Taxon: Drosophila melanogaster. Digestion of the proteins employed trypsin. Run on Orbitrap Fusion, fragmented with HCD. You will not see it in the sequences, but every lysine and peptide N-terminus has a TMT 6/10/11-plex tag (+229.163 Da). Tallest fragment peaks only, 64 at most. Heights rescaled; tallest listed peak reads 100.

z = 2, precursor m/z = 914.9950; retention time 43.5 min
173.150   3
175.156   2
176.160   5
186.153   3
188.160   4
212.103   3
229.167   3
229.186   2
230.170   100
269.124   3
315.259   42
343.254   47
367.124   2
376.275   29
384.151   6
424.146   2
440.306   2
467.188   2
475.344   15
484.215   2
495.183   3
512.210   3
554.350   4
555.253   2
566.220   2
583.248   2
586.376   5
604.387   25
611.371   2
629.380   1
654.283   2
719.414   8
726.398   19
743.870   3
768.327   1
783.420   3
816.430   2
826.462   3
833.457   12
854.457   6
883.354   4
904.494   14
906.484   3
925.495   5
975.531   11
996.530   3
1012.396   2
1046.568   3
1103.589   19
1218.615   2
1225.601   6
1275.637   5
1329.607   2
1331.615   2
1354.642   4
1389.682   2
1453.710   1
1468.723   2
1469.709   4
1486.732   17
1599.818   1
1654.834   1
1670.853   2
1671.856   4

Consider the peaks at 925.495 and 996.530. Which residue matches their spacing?
Observed difference: 71.035. Matching residue: alanine (A). Residue mass: 71.037.

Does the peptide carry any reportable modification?
Nope.

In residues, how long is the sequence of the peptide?
14 residues in total.

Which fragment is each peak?
376.28: y1 +K; 475.34: y2 +V; 604.39: y3 +E; 719.41: y4 +D; 833.46: y5 +N; 904.49: y6 +A; 975.53: y7 +A; 1046.57: y8 +A; 1103.59: y9 +G; 1218.62: y10 +D; 1275.64: y11 +G; 1389.68: y12 +N; 1486.73: y13 +P; 743.87: y13(2+); 343.25: b1 +L; 440.31: b2 +P; 554.35: b3 +N; 611.37: b4 +G; 726.40: b5 +D; 783.42: b6 +G; 854.46: b7 +A; 925.50: b8 +A; 996.53: b9 +A; 1225.60: b11 +ND; 1354.64: b12 +E; 1453.71: b13 +V; 586.38: y3-18; 816.43: y5-17; 1468.72: y13-18; 1469.71: y13-17; 315.26: a1; 826.46: a7; 906.48: precursor-17(2+); 212.10: PN internal; 269.12: PNG internal; 384.15: PNGD internal; 512.21: PNGDGA internal; 230.17: cleaved tag

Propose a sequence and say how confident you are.
#1 LPNGDGAAANDEVK: 0.99

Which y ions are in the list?
y1, y2, y3, y4, y5, y6, y7, y8, y9, y10, y11, y12 and y13.

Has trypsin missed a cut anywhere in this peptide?
No missed cleavages.

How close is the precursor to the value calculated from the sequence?
The deviation from the calculated m/z of 914.9939 is +1.2 ppm.

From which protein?
Uridine-cytidine kinase (Uck, Q9VC99), residues 12 to 25.